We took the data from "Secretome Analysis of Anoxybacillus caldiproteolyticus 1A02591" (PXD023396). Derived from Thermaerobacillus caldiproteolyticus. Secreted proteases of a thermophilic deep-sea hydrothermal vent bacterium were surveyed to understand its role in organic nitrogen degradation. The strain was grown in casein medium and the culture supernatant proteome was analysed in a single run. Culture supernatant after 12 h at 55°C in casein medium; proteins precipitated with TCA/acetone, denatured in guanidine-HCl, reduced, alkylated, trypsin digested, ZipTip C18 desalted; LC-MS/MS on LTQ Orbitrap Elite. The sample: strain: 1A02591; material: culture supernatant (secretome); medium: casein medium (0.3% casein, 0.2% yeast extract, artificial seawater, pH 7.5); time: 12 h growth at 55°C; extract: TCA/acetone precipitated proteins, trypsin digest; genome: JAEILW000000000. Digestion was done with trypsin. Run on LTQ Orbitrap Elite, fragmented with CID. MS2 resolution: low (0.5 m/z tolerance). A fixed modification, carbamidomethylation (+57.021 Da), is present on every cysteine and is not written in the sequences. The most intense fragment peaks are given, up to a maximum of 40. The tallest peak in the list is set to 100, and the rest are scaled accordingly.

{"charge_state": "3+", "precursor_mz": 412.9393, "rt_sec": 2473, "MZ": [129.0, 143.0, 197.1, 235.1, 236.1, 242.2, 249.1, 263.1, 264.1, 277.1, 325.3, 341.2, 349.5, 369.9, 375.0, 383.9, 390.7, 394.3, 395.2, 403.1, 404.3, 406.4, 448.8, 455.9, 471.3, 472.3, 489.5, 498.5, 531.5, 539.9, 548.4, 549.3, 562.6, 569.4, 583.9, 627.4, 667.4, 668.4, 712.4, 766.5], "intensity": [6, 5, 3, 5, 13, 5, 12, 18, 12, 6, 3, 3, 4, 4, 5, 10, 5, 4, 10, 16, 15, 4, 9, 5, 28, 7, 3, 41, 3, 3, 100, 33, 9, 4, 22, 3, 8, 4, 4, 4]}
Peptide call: IKVPTAGVPVKK (confident, 99%)
Formula: C58H105N15O14 | Precursor error: -0.4 ppm | Matched intensity: 31% | Cleavages seen: 6 of 11 | Protein: Morphogenetic protein associated with SpoVID (HNR31_000388, A0A7W0BWN2) | Taxon: Thermaerobacillus caldiproteolyticus | Measured neutral mass: 1235.796 Da
Assigned peaks:
498.5: y10++
471.3: y4
236.1: y4++
383.9: b8++
448.8: y9++
562.6: y11++
667.4: b7
472.3: y4 isotope
242.2: b2
668.4: b7 isotope
766.5: b8
627.4: y6
341.2: b3